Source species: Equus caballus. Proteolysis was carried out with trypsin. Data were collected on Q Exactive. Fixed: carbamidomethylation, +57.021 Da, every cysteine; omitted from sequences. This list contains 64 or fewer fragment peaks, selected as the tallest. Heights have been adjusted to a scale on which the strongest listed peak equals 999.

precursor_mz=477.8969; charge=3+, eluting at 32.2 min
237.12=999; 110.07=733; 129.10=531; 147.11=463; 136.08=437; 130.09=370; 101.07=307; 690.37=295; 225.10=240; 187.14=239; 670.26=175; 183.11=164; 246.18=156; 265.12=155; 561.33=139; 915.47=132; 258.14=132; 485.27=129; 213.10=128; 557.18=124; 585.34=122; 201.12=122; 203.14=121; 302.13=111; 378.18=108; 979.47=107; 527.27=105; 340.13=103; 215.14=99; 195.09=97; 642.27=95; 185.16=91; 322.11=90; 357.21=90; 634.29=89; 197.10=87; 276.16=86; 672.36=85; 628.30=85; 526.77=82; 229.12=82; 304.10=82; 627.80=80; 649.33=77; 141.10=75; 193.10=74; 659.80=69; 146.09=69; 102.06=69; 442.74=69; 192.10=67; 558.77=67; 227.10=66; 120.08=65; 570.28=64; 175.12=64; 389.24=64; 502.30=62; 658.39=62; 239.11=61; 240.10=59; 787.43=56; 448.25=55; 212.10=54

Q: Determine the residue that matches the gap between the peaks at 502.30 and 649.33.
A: For a gap of 147.03, the match is methionine (M) with oxidation, with residue mass 147.04.

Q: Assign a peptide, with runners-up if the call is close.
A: LDSHGCIM(ox)QQVK
Reliability: high, 99%
Other candidates: none

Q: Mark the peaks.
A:
| m/z | ion |
|---|---|
| 147.11 | y1+ |
| 246.18 | y2+ |
| 502.30 | y4+ |
| 649.33 | y5+ |
| 979.47 | y8+ |
| 558.77 | y9++ |
| 659.80 | y11++ |
| 229.12 | b2+ |
| 670.26 | b6+ |
| 129.10 | y1-H2O+ |
| 130.09 | y1-NH3+ |
| 357.21 | y3-NH3+ |
| 485.27 | y4-NH3+ |
| 585.34 | y5-CH4SO+ |
| 915.47 | y8-CH4SO+ |
| 526.77 | y9-CH4SO++ |
| 627.80 | y11-CH4SO++ |
| 201.12 | a2+ |
| 642.27 | a6+ |
| 322.11 | int(DSH-H2O) |
| 340.13 | int(DSH) |
| 101.07 | Imm-Q |
| 110.07 | Imm-H |
| 527.27 | y9-CH4SO++ M+1 |
| 628.30 | y11-CH4SO++ M+1 |

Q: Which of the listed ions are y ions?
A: y1, y2, y4, y5, y8, y9 and y11.